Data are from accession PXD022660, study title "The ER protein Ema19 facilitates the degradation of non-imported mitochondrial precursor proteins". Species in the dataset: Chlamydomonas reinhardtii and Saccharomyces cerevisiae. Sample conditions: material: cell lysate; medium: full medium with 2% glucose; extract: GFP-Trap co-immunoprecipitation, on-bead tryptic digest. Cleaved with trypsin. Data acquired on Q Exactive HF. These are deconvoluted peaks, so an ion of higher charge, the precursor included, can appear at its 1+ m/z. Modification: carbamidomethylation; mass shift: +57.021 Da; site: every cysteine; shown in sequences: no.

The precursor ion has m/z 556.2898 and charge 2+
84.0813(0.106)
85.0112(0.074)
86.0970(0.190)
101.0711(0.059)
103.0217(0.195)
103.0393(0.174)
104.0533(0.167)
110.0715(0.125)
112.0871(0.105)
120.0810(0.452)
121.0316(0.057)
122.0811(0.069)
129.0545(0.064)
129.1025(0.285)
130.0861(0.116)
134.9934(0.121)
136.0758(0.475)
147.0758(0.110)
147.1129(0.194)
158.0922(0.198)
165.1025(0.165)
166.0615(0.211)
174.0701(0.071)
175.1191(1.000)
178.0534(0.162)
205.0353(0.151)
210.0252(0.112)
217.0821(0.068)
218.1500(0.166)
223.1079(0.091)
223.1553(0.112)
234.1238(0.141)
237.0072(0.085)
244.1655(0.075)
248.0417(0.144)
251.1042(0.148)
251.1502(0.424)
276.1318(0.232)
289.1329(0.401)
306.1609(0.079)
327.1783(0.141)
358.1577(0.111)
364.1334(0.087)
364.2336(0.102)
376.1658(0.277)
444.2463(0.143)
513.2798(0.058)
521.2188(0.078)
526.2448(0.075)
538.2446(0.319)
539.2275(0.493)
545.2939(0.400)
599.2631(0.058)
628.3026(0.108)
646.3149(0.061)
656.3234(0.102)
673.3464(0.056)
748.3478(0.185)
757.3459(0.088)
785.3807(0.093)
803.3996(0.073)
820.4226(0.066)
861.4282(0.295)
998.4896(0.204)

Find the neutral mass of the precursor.
Taking the proton mass 1.00728 off the m/z and then multiplying by 2 gives 1110.565 Da.

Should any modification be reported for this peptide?
No.

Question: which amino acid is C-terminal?
Residue: lysine (K).

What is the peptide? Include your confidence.
IHLGEQTDAK
Estimated probability: 0.99

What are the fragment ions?
147.1129 y1, 218.1500 y2, 748.3478 y7, 861.4282 y8, 998.4896 y9, 251.1502 b2, 364.2336 b3, 129.1025 y1-18, 130.0861 y1-17, 223.1553 a2, 84.0813 immonium K-17, 86.0970 immonium L/I, 101.0711 immonium Q, 110.0715 immonium H

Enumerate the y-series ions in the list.
y1, y2, y7, y8 and y9.

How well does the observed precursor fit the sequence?
Error -1.7 ppm vs. calculated m/z 556.2907.